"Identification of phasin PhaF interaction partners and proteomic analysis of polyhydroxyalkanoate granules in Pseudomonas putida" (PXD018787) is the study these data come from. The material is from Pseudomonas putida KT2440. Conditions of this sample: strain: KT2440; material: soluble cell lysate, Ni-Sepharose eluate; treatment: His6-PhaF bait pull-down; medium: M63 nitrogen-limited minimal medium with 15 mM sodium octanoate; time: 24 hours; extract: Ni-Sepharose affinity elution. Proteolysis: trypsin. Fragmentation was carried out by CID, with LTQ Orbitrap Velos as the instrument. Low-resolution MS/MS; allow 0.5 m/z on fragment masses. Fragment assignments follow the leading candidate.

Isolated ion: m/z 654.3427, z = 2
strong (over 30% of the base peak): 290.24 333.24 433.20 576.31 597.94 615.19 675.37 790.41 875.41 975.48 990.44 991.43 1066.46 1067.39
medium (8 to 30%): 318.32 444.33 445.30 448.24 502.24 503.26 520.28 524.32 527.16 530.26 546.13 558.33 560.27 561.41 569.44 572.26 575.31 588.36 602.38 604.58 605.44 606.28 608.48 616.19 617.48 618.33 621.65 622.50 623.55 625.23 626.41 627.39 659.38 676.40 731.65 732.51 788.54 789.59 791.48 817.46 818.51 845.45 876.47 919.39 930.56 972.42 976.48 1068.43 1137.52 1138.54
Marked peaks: 333.24: y3, 448.24: y4, 576.31: y5, 675.37: y6, 788.54: y7, 875.41: y8, 990.44: y9, 1137.52: y10, 569.44: y10++, 318.32: b2, 433.20: b3, 520.28: b4, 732.51: b6, 975.48: b8, 558.33: y5-H2O, 502.24: b4-H2O, 290.24: a2, 676.40: y6 M+1, 789.59: y7 M+1, 876.47: y8 M+1, 976.48: b8 M+1, 991.43: y9 M+1, 1138.54: y10 M+1
Match: (+57.02)-LFDSLVKDGEK (medium)
Observed mass: 1306.671 Da